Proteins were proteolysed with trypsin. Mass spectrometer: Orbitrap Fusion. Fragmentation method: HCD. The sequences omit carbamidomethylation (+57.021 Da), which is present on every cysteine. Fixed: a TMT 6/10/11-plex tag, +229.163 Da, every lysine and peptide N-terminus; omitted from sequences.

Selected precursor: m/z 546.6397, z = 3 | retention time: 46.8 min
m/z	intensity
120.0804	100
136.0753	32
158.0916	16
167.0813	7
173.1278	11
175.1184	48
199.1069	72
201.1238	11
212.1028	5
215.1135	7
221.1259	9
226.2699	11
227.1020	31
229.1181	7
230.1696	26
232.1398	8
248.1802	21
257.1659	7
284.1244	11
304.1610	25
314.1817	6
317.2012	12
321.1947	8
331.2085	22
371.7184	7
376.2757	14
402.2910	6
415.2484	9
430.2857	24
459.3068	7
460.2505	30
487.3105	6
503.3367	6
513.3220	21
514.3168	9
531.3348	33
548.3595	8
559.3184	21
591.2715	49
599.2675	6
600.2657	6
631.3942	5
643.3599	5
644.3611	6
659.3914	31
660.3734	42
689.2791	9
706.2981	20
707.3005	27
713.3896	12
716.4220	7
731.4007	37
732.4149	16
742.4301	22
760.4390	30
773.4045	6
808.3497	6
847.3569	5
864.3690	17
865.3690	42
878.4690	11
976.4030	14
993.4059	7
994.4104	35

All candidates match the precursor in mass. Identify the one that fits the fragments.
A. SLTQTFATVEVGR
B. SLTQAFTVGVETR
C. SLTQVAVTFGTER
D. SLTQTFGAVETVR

A, peptide SLTQTFATVEVGR.

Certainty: almost certain, 99%
Labelled peaks:
ion	m/z
imm. F	120.0804
y1	175.1184
y7	731.4007
b3	531.3348
b4	659.3914
y4	460.2505
b5	760.4390
tag ion	230.1696
b2	430.2857
y3	331.2085
b5-H2O	742.4301
y5	559.3184
b3-H2O	513.3220
y1-NH3	158.0916
b1	317.2012
y7-H2O	713.3896
internal-TV	201.1238
internal-TV-CO	173.1278
y8	878.4690
y2	232.1398
y2-NH3	215.1135
internal-VE	229.1181
a2	402.2910
a3	503.3367
y3-NH3	314.1817
a4	631.3942